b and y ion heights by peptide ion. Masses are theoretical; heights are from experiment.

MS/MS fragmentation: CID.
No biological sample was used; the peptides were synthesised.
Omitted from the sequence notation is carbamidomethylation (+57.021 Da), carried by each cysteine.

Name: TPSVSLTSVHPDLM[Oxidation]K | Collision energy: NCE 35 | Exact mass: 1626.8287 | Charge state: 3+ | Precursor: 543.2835
m/z;norm. int.;Ion
199.1077;13;b2
286.1397;2;b3
294.1482;1;y2
310.1596;3;y5^2
378.6891;7;y6^2
385.2082;4;b4
407.2323;8;y3
428.2233;2;y7^2
471.7393;18;y8^2
472.2402;4;b5
505.2693;20;b10^2
522.2592;57;y4
578.8052;10;y10^2
585.3243;2;b6
611.3091;7;b12^2
619.3120;29;y5
622.3212;94;y11^2
667.8512;5;b13^2
671.8554;26;y12^2
686.3719;2;b7
715.3714;100;y13^2
741.3689;6;b14^2
756.3709;9;y6
763.8978;9;y14^2
773.4039;1;b8
855.4393;3;y7
872.4724;2;b9
942.4713;3;y8
1043.5190;1;y9

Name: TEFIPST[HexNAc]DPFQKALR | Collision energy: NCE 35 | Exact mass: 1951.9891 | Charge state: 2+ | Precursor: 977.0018
m/z;norm. int.;Ion
359.2401;3;y3
378.1660;35;b3
430.2610;2;y7^2
487.3351;4;y4
491.2500;17;b4
615.3937;3;y5
675.3348;1;b6
731.8804;59;y11^2
788.4225;11;y12^2
859.5148;100;y7
861.9567;21;y13^2
926.4780;1;y14^2
1094.4888;3;b8
1278.6688;2;y9
1365.7009;3;y10
1462.7537;82;y11
1466.6686;2;b11
1575.8376;5;y12
1778.8848;2;b14

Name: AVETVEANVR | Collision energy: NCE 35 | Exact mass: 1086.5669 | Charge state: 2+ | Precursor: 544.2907
m/z;norm. int.;Ion
171.1128;6;b2
175.1190;3;y1
274.1874;5;y2
294.6586;1;y5^2
300.1554;6;b3
388.2303;16;y3
401.2031;11;b4
459.2674;49;y4
500.2715;36;b5
588.3100;100;y5
629.3141;12;b6
687.3784;20;y6
700.3512;8;b7
788.4261;28;y7
814.3941;3;b8
913.4625;5;b9
917.4687;23;y8

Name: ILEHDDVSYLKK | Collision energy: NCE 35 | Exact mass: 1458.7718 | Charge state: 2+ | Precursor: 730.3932
m/z;norm. int.;Ion
227.1754;10;b2
275.2078;10;y2
356.2180;15;b3
362.1690;25;b6^2
388.2918;10;y3
411.7032;20;b7^2
455.2193;25;b8^2
484.2584;10;y8^2
493.2769;15;b4
551.3552;15;y4
552.7878;40;y9^2
593.2930;5;b10^2
608.3038;100;b5
617.3091;65;y10^2
638.3872;35;y5
657.3405;10;b11^2
673.8512;35;y11^2
723.3308;25;b6
737.4556;25;y6
822.3992;25;b7
852.4825;50;y7
909.4312;15;b8
967.5095;45;y8
1072.4945;25;b9
1104.5684;30;y9
1185.5786;65;b10
1233.6110;25;y10
1313.6736;25;b11

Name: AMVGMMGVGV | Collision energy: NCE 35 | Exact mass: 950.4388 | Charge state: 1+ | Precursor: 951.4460
m/z;norm. int.;Ion
462.2381;7;y5
490.2152;4;b5
593.2786;4;y6
621.2557;13;b6
650.3000;7;y7
678.2772;24;b7
749.3685;32;y8
777.3456;100;b8
834.3671;22;b9

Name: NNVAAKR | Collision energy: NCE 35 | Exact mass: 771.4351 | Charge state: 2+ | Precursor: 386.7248
m/z;norm. int.;Ion
175.1190;26;y1
223.1477;2;y4^2
229.0931;50;b2
272.6819;7;y5^2
299.6690;5;b6^2
303.2139;8;y2
328.1616;53;b3
329.7034;31;y6^2
374.2510;20;y3
399.1987;3;b4
445.2881;100;y4
470.2358;4;b5
544.3566;53;y5
598.3307;2;b6
658.3995;3;y6